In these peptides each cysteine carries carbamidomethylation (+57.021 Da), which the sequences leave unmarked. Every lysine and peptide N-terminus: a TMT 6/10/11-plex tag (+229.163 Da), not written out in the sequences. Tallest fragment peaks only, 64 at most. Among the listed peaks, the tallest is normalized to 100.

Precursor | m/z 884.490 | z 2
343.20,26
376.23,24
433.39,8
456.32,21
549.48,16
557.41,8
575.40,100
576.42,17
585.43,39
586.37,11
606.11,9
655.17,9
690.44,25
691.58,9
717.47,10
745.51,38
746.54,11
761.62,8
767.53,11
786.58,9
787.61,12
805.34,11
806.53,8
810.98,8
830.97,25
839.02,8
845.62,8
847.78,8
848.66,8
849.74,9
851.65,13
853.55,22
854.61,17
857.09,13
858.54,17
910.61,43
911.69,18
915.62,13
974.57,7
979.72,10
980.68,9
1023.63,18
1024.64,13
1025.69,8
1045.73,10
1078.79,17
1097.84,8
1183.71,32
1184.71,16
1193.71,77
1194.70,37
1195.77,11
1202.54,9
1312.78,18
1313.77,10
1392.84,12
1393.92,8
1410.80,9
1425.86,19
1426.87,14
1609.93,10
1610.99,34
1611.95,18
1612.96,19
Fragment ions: y3 = 575.40; b8 = 1193.71; y6 = 910.61; b3 = 585.43; b4 = 745.51; b8 M+1 = 1194.70; y8 = 1183.71; b1 = 343.20; y4 = 690.44; y1 = 376.23; y5 = 853.55; b2 = 456.32; y10 = 1425.86; y6 M+1 = 911.69; y9 = 1312.78; y7 = 1023.63; y3 M+1 = 576.42; b7 = 1078.79; b5 = 858.54; y8 M+1 = 1184.71; y10 M+1 = 1426.87; y7 M+1 = 1024.64; b6 = 915.62; b10 = 1392.84; b3 M+1 = 586.37; b4 M+1 = 746.54; a4 = 717.47; y9 M+1 = 1313.77; y4 M+1 = 691.58; y3-H2O or a3 = 557.41; b10 M+1 = 1393.92
Best hit: LLECLGYDAQK (99%)
PTMs: only the fixed ones | Calculated mass: 1766.9643 Da | Intensity explained: 66% | Cleavages seen: 9 of 10 | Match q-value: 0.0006 | Observed mass: 1766.965 Da

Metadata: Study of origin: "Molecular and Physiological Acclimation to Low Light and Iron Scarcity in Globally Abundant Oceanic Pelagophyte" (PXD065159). The biological material was derived from Pelagomonas calceolata. Conditions of this sample: strain: CCMP1756; material: cells; medium: Aquil synthetic seawater; mixed conditions: iron replete, deplete and resupply at high and low light, day and night, plus pooled reference; fraction: 4. Digestion of the proteins employed trypsin. MS/MS on LTQ Orbitrap Velos, fragmentation by CID. Fragments were measured at unit resolution, so match them within 0.5 m/z.